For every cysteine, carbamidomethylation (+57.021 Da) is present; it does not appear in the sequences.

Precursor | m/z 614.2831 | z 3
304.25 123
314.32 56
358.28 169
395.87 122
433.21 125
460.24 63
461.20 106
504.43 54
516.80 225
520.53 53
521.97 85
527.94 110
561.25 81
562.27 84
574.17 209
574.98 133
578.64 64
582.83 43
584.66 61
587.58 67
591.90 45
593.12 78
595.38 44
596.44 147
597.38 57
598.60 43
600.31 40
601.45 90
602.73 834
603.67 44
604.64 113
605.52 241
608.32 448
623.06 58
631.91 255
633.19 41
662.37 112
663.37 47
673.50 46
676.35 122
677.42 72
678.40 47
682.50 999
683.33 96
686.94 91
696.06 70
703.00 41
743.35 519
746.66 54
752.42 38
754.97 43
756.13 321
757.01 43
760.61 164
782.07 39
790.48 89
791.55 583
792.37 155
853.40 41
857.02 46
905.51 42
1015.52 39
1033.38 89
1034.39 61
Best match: QMAFTDDLEKTQEER - 99%
Modifications: none
Intensity explained: 51%
Cleavages seen: 11 of 14
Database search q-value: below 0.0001
Observed mass: 1839.827 Da
Annotated peaks: 304.25: y2, 395.87: y6²⁺, 433.21: y3, 461.20: b4-NH3, 516.80: y8²⁺, 561.25: y4, 562.27: b5-NH3, 574.17: y9²⁺, 608.32: precursor-H2O³⁺, 631.91: y10²⁺ or b11-H2O²⁺, 662.37: y5, 663.37: y5 M+1, 676.35: b6-H2O, 682.50: y11²⁺, 756.13: y12²⁺, 760.61: b13-H2O²⁺, 790.48: y6, 791.55: y13²⁺, 857.02: y14²⁺, 1033.38: b9-H2O, 1034.39: b9-H2O M+1

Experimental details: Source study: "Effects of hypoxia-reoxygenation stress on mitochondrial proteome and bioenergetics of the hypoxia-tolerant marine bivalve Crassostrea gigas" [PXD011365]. organism=Magallana gigas. Recorded for this sample: material: gill mitochondria; extract: phosphoprotein-enriched mitochondrial proteins. Proteolytic enzyme: trypsin. Fragment m/z values are accurate only to about 0.5.